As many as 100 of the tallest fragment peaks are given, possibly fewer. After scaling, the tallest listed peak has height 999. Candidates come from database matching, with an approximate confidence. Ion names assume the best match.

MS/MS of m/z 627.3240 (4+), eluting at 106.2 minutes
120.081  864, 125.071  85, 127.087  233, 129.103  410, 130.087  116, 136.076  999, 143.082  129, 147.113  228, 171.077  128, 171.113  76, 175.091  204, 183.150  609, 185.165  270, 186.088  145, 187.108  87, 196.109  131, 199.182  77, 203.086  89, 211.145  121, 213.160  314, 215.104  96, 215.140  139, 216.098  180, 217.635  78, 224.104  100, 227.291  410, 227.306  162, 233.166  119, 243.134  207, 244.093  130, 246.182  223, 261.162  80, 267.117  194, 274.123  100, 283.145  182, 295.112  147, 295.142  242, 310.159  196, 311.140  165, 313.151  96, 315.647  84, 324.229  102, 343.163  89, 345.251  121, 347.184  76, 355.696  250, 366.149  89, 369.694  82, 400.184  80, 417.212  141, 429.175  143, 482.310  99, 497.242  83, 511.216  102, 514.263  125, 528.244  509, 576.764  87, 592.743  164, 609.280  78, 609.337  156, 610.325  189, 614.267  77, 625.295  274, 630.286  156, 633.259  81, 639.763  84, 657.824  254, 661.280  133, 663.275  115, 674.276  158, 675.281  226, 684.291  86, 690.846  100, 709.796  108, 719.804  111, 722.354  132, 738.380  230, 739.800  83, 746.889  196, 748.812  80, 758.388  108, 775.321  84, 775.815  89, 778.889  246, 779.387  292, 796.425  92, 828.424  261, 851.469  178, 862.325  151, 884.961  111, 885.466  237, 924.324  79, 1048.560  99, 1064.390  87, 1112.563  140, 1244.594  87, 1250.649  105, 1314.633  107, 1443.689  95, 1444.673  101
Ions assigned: 147.113 -> y(1), 246.182 -> y(2), 345.251 -> y(3), 482.310 -> y(4), 758.388 -> y(6), 1112.563 -> y(7), 1314.633 -> y(9), 657.824 -> y(9)^2, 1443.689 -> y(10), 778.889 -> y(11)^2, 828.424 -> y(12)^2, 884.961 -> y(13)^2, 215.104 -> b(2), 343.163 -> b(3), 400.184 -> b(4), 528.244 -> b(5), 625.295 -> b(6), 738.380 -> b(7), 851.469 -> b(8), 129.103 -> y(1)-H2O, 130.087 -> y(1)-NH3, 1048.560 -> y(7)-CH4SO, 1250.649 -> y(9)-CH4SO, 746.889 -> y(11)-CH4SO^2, 796.425 -> y(12)-CH4SO^2, 511.216 -> b(5)-NH3, 187.108 -> a(2), 324.229 -> internal PIL, 429.175 -> internal DQGQ, 633.259 -> internal MK[Biotin]M[Oxidation], 779.387 -> y(11)^2 13C
Likeliest peptide: VDQGQPILVLEAMK[Biotin]M[Oxidation]EHVVK
Confidence: moderate, 80%
Alternatives: VDQGQPILVLEAMK[Biotin]MEH[Oxidation]VVK (very weak, 5%)
Positional isomers that this scan does not fully resolve.
Precursor neutral mass: 2505.267 Da

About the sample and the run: The analysed material came from Arabidopsis thaliana. Sample conditions: strain: Col-0; material: seedlings, 7-day-old; extract: streptavidin pull-down of biotinylated proteins, on-bead trypsin digest. The protease used was trypsin. Instrument used: Orbitrap Exploris 480. Fragmentation used: HCD.